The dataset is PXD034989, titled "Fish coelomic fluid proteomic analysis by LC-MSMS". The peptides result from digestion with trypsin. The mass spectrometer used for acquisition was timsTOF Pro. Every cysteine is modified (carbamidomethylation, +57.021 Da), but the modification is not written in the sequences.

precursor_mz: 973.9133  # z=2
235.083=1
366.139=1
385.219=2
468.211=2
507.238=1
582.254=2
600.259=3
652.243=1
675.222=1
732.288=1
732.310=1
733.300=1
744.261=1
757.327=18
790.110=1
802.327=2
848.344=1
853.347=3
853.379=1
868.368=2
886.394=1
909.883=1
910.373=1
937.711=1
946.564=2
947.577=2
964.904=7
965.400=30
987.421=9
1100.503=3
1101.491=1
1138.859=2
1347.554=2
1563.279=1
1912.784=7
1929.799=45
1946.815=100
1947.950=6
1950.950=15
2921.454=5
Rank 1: QLNEDCSLTEPCDHTK
P(correct): 90%
Runners-up: none found
Calculated monoisotopic mass: 1945.8146 Da
Precursor mass error: -1.3 ppm
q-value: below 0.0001
Residues whose order the peaks leave open: N3-D5, C6-S7, T9-E10, P11-D13, H14-K16
Peak identities: [(385.219, "y3"), (468.211, "b4-NH3"), (582.254, "b5-H2O"), (600.259, "b5"), (757.327, "y6"), (853.347, "y14 2+"), (868.368, "y7-H2O"), (909.883, "y15 2+"), (964.904, "parent-H2O 2+"), (965.400, "parent-NH3 2+"), (987.421, "y8"), (1100.503, "y9"), (1347.554, "y11"), (1946.815, "parent")]